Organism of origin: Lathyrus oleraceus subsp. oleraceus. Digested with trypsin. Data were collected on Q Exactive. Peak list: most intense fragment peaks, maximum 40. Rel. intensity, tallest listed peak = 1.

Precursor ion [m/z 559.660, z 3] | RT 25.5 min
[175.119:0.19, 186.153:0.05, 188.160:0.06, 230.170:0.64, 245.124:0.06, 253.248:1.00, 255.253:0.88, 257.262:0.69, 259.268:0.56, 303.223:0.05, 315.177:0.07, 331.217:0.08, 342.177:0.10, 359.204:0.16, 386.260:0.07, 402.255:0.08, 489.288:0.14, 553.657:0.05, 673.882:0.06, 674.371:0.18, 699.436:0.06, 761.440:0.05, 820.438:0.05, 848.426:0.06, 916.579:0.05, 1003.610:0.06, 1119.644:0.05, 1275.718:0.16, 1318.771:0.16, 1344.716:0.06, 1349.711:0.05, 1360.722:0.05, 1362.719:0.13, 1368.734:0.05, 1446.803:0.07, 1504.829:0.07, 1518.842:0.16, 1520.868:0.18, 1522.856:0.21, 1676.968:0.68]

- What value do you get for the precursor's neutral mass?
  The expression (m/z − 1.00728) × 3 evaluates to 1675.958 Da.

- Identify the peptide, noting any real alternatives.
  * (tmt)-TASANSSIK(tmt)PSR | 99%

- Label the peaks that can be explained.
  175.119 = y(1), 230.170 = intact tag, 245.124 = y(2)-NH3, 303.223 = a(1), 331.217 = b(1), 342.177 = y(3)-NH3, 359.204 = y(3), 402.255 = b(2), 489.288 = b(3), 553.657 = precursor-H2O+++, 673.882 = y(11)++, 674.371 = b(5), 699.436 = y(4)-NH3, 820.438 = a(7), 848.426 = b(7), 916.579 = y(6), 1003.610 = y(7), 1275.718 = y(10), 1318.771 = b(9), 1676.968 = precursor

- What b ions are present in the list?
  b1, b2, b3, b5, b7 and b9.

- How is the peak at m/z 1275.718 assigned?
  Peak at m/z 1275.718, assigned y(10): the last 10 residues (SANSSIKPSR), charge 1+.

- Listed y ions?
  y1, y3, y6, y7, y10 and y11.

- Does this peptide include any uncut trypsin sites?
  No.